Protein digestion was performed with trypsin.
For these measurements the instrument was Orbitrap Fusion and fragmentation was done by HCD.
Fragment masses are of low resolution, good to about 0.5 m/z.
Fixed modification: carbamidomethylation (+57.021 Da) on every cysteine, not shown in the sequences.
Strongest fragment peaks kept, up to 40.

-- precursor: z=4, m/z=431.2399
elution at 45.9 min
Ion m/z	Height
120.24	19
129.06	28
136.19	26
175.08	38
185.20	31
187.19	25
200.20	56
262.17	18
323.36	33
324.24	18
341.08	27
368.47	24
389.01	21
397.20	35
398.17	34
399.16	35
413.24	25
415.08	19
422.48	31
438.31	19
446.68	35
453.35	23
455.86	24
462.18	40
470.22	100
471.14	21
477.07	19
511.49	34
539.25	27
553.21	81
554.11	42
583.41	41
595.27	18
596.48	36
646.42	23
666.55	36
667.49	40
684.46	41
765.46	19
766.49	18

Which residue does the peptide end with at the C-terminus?
R (arginine).

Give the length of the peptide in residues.
A total of 15 residues.

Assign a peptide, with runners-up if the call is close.
QAVRDLVQQTLAHSR [very strong]

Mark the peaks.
[(175.08, "y1"), (200.20, "b2"), (262.17, "y2"), (399.16, "y3"), (438.31, "b4-NH3"), (455.86, "b8++"), (470.22, "y4"), (471.14, "y4 iso1"), (583.41, "y5"), (684.46, "y6"), (765.46, "b14-H2O++ or b7-NH3")]

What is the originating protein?
Formylmethanofuran dehydrogenase subunit A (Mext_1826, A0ABF7PFH0), residues 157 to 171.

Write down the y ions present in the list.
y1, y2, y3, y4, y5 and y6.

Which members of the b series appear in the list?
b2 and b8.

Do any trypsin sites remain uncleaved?
1 (after R4).